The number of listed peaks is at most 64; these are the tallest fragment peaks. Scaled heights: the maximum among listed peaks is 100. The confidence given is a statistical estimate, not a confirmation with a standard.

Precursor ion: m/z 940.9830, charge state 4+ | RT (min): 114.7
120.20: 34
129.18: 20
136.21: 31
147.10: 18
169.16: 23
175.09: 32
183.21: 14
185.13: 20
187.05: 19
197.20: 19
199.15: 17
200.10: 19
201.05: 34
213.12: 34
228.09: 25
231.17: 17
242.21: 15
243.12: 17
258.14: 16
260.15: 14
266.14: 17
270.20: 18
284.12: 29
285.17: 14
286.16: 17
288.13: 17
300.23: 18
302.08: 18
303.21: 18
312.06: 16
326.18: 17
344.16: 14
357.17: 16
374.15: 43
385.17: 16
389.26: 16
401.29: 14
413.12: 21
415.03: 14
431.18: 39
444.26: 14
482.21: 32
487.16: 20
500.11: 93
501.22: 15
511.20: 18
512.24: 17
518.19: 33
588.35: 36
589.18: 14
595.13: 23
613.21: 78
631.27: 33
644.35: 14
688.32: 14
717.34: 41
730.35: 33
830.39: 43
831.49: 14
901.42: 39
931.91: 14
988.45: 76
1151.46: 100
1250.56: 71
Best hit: QLVAQM[+15.9949]ENAGDEMDTPAVANREILFM[+15.9949]QLLVLLR (confidence 65%); alternatively QLVAQMENAGDEM[+15.9949]DTPAVANREILFM[+15.9949]QLLVLLR (confidence 20%)
Peak annotations under the best match: 120.20 is immonium F; 175.09 is y1; 201.05 is y3^2; 288.13 is y2; 344.16 is b6^2; 401.29 is y3; 482.21 is y4-18; 500.11 is y4; 501.22 is y4 iso1; 613.21 is y5; 631.27 is y10^2; 830.39 is y13^2; 1250.56 is b23^2

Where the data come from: Digested with trypsin. Instrument of acquisition: Orbitrap Fusion Lumos. Fragment tolerance: 0.5 m/z.